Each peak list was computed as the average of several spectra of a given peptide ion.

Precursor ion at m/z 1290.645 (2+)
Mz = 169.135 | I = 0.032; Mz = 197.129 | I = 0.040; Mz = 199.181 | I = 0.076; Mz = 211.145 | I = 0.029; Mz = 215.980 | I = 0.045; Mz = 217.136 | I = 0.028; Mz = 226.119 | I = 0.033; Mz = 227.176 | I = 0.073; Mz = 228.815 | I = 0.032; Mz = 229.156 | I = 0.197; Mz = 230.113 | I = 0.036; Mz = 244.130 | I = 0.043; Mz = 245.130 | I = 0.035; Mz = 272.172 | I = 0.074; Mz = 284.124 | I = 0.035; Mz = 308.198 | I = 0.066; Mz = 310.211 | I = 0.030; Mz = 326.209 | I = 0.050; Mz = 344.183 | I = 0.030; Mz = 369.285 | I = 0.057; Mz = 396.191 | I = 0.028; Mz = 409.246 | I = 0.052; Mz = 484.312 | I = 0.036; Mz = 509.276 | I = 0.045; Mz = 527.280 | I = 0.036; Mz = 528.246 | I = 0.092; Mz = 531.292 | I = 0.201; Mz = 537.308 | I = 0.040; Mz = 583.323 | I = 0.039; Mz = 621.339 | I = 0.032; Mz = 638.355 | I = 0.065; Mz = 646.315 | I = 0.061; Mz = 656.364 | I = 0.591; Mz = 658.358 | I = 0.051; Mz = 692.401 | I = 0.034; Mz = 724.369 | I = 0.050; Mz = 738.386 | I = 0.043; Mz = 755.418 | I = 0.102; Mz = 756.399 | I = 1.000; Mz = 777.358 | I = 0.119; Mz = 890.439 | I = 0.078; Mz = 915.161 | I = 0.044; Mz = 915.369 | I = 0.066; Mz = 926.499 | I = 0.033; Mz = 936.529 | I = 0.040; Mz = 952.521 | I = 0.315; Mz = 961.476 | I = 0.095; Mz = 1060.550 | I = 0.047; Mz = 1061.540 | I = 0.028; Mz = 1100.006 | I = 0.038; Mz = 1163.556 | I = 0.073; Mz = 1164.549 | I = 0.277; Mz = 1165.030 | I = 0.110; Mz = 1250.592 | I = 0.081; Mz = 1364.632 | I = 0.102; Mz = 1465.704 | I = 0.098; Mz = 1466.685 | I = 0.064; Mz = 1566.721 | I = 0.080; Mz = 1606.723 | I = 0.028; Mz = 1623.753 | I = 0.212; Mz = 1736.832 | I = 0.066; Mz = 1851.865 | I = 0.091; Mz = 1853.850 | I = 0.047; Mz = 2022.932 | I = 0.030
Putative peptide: M[+15.9949]GKIIGIDLGTTNSCVAIMDGTTPR, probability 99%
Mods: oxidation on M1 | Chemical formula: C107H186N30O37S3 | Intensity explained: 24% | Bond coverage: 14 of 24 | Protein match: Chaperone protein DnaK (dnaK, P0A6Y8) | Position in protein: 1-25 | Order not shown by the fragments: M1-I7, G21-T23, P24-R25
Identified fragments: y2 = 272.17, y5 = 531.29, y6 = 646.32, y7 = 777.36, y8 = 890.44, y9 = 961.48, y10 = 1060.55, y11 = 1163.56, y12 = 1250.59, y13 = 1364.63, y15 = 1566.72, y16 = 1623.75, y17 = 1736.83, y18 = 1851.87, y16-NH3 = 1606.72, y10 13C = 1061.54

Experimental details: This sample is of Escherichia coli origin. These are HCD spectra.